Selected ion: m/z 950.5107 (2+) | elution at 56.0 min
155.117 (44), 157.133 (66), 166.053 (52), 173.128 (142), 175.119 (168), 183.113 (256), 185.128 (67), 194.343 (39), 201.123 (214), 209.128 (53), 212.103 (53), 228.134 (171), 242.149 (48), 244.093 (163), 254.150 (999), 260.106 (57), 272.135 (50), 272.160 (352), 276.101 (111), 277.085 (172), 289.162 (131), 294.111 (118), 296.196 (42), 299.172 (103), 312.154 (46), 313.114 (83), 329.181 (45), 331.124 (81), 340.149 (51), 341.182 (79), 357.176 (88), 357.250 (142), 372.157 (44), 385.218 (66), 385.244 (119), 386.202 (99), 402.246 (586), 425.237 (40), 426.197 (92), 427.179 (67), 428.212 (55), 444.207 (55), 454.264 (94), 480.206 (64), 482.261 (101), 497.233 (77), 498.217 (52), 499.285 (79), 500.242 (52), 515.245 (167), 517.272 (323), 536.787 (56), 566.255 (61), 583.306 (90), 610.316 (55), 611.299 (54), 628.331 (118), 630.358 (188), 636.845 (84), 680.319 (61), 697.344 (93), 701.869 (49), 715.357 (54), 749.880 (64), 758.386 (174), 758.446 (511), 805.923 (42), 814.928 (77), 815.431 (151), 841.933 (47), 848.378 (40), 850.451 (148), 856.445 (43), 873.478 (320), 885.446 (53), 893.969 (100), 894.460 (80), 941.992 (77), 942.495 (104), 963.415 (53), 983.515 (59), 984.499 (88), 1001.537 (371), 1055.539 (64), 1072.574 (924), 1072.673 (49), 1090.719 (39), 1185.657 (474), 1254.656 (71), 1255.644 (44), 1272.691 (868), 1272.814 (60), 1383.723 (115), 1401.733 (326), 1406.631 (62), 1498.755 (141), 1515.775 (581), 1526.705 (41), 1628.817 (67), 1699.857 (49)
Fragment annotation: internal AL-CO (157.133) | a2 (173.128) | y1 (175.119) | b2-H2O (183.113) | internal AL (185.128) | b2 (201.123) | internal LN (228.134) | internal NE (244.093) | b3-H2O (254.150) | y2-NH3 (272.135) | b3 (272.160) | y2 (289.162) | internal ALN (299.172) | internal NES-H2O (313.114) | internal NES (331.124) | internal LNE (357.176) | a4 (357.250) | y3-NH3 (385.218) | b4 (385.244) | internal SALN (386.202) | y3 (402.246) | internal ALNE (428.212) | internal LNES (444.207) | b5-NH3 (482.261) | b5 (499.285) | y4-NH3 (500.242) | y4 (517.272) | y9++ (536.787) | b6-H2O (610.316) | b6-NH3 (611.299) | b6 (628.331) | y5 (630.358) | y11++ (636.845) | b7-H2O (697.344) | b7 (715.357) | y13++ (758.386) | y6 (758.446) | y14-H2O++ (805.923) | y14++ (814.928) | y15-NH3++ (841.933) | y15++ (850.451) | y7-NH3 (856.445) | y7 (873.478) | y16-NH3++ (885.446) | y16++ (893.969) | prec-NH3++ (941.992) | prec-NH3++ iso1 (942.495) | y8 (1001.537) | y9-NH3 (1055.539) | y9 (1072.574) | y10 (1185.657) | y11 (1272.691) | y12 (1401.733) | y13 (1515.775)
Ranked matches:
1. LSALNESLAQDKLDLNR (99%)
Theoretical neutral mass: 1899.0062 Da
Intensity explained: 77%
Order taken from the database: none

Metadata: Sample from Homo sapiens. Sample conditions: clinical group: histologically normal; time: adult; material: retina; extract: basic reversed-phase peptide fractionation; method: basic reversed-phase fractionation, LTQ Orbitrap Elite; fraction: 12. Proteins were subjected to digestion with trypsin. Precursor fragmentation: HCD.